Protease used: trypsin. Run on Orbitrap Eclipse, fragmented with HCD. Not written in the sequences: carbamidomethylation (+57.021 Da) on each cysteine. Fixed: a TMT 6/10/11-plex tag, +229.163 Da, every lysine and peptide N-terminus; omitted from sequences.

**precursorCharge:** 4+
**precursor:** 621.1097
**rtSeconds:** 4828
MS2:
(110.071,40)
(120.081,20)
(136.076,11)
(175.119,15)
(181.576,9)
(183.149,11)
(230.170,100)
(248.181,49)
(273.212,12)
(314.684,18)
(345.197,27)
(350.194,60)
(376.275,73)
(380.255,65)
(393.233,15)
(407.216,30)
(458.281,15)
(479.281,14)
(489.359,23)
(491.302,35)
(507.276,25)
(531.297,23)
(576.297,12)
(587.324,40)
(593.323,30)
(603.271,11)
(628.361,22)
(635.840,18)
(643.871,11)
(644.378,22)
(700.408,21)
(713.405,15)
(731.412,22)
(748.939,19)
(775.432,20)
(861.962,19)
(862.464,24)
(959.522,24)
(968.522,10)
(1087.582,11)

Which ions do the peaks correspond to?
- y1 +K, 376.275
- y2 +L, 489.359
- y4++ +NR, 380.255
- y9++, 643.871
- y11++ +PI, 748.939
- b1 +D, 345.197
- b2 +L, 458.281
- b3 +E, 587.324
- b4 +I, 700.408
- b13++, 861.962
- b6-NH3, 968.522
- whole tag, 230.170
- b13++ isotope, 862.464

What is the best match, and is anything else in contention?
DLEIERPILGQNDNRLK, probability 0.99
Likely co-fragmented peptide: TAELSLDQFHDK (3+), giving y2 491.302, b3 531.297, y3 628.361, b4 644.378, b5 731.412, y4 775.432, b7 959.522, b8 1087.582